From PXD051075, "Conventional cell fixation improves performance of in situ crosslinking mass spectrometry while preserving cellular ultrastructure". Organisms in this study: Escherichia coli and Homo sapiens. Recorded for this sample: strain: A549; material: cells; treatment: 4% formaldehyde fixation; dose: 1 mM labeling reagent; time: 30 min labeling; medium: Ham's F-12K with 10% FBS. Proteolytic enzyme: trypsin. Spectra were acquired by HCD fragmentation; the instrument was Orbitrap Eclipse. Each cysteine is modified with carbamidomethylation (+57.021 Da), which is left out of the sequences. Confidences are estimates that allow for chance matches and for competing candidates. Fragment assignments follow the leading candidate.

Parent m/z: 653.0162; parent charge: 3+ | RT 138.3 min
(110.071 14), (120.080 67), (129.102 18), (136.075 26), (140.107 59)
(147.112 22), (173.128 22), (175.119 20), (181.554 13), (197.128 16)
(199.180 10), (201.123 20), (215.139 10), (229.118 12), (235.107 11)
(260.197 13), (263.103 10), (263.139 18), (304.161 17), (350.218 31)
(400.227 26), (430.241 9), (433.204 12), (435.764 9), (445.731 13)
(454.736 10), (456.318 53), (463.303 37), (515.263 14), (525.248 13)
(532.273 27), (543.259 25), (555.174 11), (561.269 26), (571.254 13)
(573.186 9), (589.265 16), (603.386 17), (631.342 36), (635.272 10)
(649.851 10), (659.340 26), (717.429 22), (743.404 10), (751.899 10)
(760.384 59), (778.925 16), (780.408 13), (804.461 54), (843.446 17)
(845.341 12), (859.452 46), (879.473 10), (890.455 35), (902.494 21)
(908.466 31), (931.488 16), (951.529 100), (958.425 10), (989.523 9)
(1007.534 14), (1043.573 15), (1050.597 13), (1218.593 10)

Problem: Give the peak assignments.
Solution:
175.119 y1 +R
304.161 y2 +E
433.204 y3 +E
532.273 y4 +V
631.342 y5 +V
760.384 y6 +E
859.452 y7 +V
1043.573 y8 +K(+56.03)
649.851 y11(2+) +PSA
659.340 b6
136.075 Y immonium

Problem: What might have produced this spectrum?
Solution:
- GPLEYVPSAK(+56.03)VEVVEER (0.90)

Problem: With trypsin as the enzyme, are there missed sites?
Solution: It has none.

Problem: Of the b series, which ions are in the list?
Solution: b6.